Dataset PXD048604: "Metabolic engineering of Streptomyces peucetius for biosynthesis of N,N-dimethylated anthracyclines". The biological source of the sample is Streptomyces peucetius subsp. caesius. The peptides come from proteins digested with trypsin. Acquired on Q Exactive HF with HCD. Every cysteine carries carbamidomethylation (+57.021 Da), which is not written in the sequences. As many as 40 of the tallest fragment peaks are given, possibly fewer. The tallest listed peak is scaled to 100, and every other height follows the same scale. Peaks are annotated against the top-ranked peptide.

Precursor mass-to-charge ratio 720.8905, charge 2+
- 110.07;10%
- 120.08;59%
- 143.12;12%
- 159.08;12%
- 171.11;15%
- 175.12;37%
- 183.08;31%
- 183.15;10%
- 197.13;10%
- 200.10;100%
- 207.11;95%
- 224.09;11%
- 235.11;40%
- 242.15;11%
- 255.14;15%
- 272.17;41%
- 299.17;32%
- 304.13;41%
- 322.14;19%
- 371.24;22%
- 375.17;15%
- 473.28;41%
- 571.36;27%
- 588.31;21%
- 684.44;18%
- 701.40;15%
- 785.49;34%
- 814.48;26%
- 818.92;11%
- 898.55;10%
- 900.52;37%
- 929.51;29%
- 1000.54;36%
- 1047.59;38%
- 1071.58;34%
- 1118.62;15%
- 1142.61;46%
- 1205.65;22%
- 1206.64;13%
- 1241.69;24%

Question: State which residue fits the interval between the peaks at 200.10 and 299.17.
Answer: A residue mass of 99.07, that of valine (V), matches the observed gap of 99.07.

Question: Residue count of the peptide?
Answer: 15 residues in total.

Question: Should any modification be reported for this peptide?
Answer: No, none.

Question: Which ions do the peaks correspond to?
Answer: [(175.12, "y1 +R"), (473.28, "y5"), (588.31, "y6 +D"), (701.40, "y7 +I"), (814.48, "y8 +L"), (929.51, "y9 +D"), (1000.54, "y10 +A"), (1071.58, "y11 +A"), (1142.61, "y12 +A"), (1241.69, "y13 +V"), (200.10, "b2 +AQ"), (299.17, "b3 +V"), (183.08, "b2-NH3"), (143.12, "int VA-CO"), (171.11, "int VA"), (242.15, "int VAA")]

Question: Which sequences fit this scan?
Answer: AQVAAADLIDALGGR
Confidence: highly likely, 90%
Probable second peptide in the scan: SFSAFDTLTVVPR [z=2] - b2 235.11, y2 272.17, b3 322.14, y3 371.24, y5 571.36, y6 684.44, y7 785.49, y8 900.52, y9 1047.59, y10 1118.62, y11 1205.65